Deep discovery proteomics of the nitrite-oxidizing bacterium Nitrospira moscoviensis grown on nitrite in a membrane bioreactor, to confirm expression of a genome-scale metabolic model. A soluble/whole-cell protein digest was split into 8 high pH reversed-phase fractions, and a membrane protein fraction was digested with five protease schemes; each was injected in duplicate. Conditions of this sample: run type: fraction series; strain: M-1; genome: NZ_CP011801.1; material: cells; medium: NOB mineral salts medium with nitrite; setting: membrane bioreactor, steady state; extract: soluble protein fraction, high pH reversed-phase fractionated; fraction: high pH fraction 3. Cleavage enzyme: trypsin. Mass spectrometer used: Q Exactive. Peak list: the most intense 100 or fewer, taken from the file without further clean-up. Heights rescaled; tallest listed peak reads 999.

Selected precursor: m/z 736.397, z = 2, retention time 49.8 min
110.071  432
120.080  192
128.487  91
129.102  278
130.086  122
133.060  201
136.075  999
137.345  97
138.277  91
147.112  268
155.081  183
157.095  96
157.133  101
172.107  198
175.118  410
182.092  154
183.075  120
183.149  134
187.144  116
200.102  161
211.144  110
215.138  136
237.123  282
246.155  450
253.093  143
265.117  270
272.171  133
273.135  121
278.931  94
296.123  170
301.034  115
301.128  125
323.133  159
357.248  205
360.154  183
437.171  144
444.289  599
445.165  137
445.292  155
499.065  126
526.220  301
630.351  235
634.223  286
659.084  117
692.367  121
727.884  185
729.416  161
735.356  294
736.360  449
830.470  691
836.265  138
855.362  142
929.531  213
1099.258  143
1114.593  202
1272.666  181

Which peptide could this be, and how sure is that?
  QAGTNAVTVADGVIR, probability 99%

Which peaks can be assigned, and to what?
172.107  a2
175.118  y1
182.092  b2-H2O
183.075  b2-NH3
200.102  b2
444.289  y4
445.292  y4 M+1
526.220  b6-NH3
630.351  y6
727.884  prec-NH3++
729.416  y7
830.470  y8
929.531  y9
1114.593  y11
1272.666  y13

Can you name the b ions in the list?
b2.

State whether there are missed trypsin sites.
None were missed.

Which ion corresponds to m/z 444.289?
m/z 444.289 is labelled y4, which refers to the last 4 residues (GVIR), charge 1+.